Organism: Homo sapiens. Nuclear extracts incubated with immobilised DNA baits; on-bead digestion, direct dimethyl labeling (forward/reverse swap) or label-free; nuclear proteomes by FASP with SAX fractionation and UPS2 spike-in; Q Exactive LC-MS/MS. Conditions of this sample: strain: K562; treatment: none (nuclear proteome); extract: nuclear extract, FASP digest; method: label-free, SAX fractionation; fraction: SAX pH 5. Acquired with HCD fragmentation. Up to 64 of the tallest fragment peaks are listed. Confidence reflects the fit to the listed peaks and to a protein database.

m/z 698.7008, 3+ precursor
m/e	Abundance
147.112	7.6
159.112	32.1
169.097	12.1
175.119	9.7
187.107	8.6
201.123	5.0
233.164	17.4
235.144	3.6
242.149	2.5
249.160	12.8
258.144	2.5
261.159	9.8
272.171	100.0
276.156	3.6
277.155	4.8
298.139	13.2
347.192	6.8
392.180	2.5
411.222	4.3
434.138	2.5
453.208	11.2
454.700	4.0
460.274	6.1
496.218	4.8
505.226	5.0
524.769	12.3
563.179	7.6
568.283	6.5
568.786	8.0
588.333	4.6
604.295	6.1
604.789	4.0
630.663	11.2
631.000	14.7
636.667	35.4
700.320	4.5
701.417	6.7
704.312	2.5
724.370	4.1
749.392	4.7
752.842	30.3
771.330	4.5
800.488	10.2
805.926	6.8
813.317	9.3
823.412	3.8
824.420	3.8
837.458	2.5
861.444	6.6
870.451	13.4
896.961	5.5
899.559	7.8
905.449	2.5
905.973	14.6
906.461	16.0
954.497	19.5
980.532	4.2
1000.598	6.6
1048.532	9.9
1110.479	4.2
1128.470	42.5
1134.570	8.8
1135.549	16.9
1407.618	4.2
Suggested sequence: SVPAELNMDHTVVLQLAEK (99%)
Formula: C91H152N24O30S; Mass error: -1.0 ppm; Intensity explained: 37%; Cleavages seen: 14 of 18; Measured neutral mass: 2093.081 Da; Residues whose order the peaks leave open: S1-V2, N7-H10
Peaks accounted for: 147.112 y1 | 276.156 y2 | 347.192 y3 | 460.274 y4 | 588.333 y5 | 701.417 y6 | 800.488 y7 | 899.559 y8 | 1000.598 y9 | 749.392 y13++ | 805.926 y14++ | 870.451 y15++ | 905.973 y16++ | 954.497 y17++ | 636.667 y17+++ | 187.107 b2 | 258.144 y2-H2O | 861.444 y15-H2O++ | 896.961 y16-H2O++ | 169.097 b2-H2O | 159.112 a2 | 298.139 int(PAE) | 411.222 int(PAEL) | 453.208 int(DHTV)